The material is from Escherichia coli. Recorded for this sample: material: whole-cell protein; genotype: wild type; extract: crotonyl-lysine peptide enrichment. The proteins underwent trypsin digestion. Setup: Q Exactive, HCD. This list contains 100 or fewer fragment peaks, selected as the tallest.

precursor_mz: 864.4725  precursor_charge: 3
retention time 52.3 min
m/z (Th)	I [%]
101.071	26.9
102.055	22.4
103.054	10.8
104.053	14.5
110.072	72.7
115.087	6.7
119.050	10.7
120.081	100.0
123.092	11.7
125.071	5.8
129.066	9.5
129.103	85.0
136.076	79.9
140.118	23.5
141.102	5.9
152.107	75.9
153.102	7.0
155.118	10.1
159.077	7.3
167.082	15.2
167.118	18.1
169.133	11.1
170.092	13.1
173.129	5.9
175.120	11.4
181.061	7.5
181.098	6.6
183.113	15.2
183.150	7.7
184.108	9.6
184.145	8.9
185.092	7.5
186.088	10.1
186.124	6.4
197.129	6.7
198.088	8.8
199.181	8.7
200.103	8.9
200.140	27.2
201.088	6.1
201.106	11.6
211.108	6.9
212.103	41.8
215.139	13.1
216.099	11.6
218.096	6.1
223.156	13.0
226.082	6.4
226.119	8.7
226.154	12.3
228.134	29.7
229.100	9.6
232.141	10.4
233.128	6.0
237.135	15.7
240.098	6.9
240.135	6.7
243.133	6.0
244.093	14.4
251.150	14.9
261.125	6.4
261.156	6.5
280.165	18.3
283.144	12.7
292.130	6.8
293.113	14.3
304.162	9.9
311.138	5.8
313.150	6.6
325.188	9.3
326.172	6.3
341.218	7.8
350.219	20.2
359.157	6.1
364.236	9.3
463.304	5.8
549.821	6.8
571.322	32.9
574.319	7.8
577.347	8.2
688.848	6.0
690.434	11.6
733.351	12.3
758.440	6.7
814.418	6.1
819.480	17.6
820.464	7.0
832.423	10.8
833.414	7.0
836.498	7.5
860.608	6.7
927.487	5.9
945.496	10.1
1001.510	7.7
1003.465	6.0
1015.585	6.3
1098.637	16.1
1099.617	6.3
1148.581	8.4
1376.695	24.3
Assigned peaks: 120.081 = immonium F, 129.103 = y1-H2O, 110.072 = immonium H, 1376.695 = y12, 102.055 = immonium E, 350.219 = b3, 819.480 = b7, 1098.637 = b9-H2O, 237.135 = b2, 104.053 = immonium M, 690.434 = b6, 364.236 = internal HII, 1148.581 = y10, 577.347 = b5, 341.218 = internal IIN, 574.319 = y5, 549.821 = b9-H2O^2+, 758.440 = y7, 261.156 = y2, 1015.585 = b8, 1099.617 = b9-NH3, 688.848 = y12^2+, 463.304 = b4
Assignment: VHIINLEK(cr)TVPMFNEALAELNK (99%)
Elemental formula: C118H191N29O34S
Calculated mass: 2590.3829 Da
Precursor mass error: +4.9 ppm
Intensity explained: 33%
From protein: Small ribosomal subunit protein uS2 (rpsB, P0A7V2)
Protein positions: 38-59
Observed mass: 2590.396 Da